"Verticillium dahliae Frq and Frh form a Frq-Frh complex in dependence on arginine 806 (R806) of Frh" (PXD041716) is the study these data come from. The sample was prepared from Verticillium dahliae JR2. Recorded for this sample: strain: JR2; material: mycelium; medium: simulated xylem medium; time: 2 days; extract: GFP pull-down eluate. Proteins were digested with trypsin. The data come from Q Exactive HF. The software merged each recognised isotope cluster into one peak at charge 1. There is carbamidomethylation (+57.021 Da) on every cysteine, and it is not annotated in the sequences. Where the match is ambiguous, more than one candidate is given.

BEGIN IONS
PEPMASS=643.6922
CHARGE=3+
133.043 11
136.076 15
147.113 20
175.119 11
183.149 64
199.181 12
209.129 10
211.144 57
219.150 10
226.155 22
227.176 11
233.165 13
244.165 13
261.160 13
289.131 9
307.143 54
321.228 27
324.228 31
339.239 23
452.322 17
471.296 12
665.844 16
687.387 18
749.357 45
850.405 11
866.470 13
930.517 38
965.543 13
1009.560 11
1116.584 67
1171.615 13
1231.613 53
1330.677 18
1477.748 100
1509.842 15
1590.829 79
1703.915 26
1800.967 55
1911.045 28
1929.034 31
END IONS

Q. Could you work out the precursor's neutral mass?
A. That works out to 1928.055 Da: (m/z − 1.00728) × 3.

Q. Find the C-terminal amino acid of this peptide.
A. Lysine (K).

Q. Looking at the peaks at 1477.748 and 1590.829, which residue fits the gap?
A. A gap of 113.081 fits leucine or isoleucine (L/I), residue mass 113.084.

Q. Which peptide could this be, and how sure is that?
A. KPIIFVDGESRPLGICK - 0.99

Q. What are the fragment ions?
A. 133.04 (Imm-C(cam)); 147.11 (y1); 183.15 (int(PI-CO)); 199.18 (int(II-CO)); 209.13 (b2-NH3); 211.14 (int(PI)); 226.16 (b2); 227.18 (int(II)); 233.17 (int(IF-CO)); 261.16 (int(IF)); 289.13 (y2-H2O); 307.14 (y2); 321.23 (b3-H2O); 324.23 (int(PII)); 339.24 (b3); 452.32 (b4); 471.30 (int(PIIF)); 665.84 (y12^2); 687.39 (y6); 930.52 (y8); 1116.58 (y10); 1231.61 (y11); 1330.68 (y12); 1477.75 (y13); 1509.84 (b14); 1590.83 (y14); 1703.92 (y15); 1800.97 (y16)

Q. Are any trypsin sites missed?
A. None.